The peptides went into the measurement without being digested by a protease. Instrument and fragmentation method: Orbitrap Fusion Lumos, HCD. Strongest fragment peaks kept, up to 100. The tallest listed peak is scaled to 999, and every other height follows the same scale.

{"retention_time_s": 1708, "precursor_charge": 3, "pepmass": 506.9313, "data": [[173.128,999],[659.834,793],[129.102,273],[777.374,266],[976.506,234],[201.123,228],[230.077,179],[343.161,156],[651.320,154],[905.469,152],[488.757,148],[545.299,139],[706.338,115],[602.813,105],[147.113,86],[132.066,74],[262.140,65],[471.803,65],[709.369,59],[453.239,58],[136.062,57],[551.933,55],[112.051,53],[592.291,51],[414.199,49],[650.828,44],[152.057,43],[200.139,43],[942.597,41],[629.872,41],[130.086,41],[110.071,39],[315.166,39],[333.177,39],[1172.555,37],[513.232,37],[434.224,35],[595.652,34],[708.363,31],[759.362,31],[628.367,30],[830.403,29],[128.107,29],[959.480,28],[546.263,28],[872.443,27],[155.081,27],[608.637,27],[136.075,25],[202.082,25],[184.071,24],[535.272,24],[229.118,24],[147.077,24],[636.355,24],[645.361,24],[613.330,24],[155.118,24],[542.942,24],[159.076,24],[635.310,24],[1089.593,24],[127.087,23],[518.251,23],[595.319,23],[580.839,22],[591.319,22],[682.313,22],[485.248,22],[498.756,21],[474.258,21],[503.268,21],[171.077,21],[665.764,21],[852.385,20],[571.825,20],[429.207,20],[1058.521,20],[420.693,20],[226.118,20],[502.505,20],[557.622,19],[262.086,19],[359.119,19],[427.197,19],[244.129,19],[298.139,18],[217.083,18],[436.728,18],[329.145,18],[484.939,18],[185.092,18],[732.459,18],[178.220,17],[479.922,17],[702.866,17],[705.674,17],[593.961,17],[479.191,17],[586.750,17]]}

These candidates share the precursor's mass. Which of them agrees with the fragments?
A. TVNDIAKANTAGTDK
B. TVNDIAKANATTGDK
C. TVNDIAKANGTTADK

C
A count of matched b and y ions gives 16 for A, 16 for B and 19 for C.

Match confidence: secure
Peak labels: [(147.113, "y1"), (262.140, "y2"), (333.177, "y3"), (434.224, "y4"), (535.272, "y5"), (592.291, "y6"), (706.338, "y7"), (777.374, "y8"), (905.469, "y9"), (453.239, "y9++"), (976.506, "y10"), (488.757, "y10++"), (1089.593, "y11"), (545.299, "y11++"), (602.813, "y12++"), (659.834, "y13++"), (709.369, "y14++"), (201.123, "b2"), (315.166, "b3"), (129.102, "y1-H2O"), (130.086, "y1-NH3"), (244.129, "y2-H2O"), (518.251, "y5-NH3"), (759.362, "y8-H2O"), (959.480, "y10-NH3"), (650.828, "y13-H2O++"), (651.320, "y13-NH3++"), (298.139, "b3-NH3"), (173.128, "a2"), (159.076, "int GT"), (200.139, "int AK"), (202.082, "int ND-CO"), (229.118, "int DI"), (230.077, "int ND"), (329.145, "int VND"), (343.161, "int NDI"), (414.199, "int NDIA")]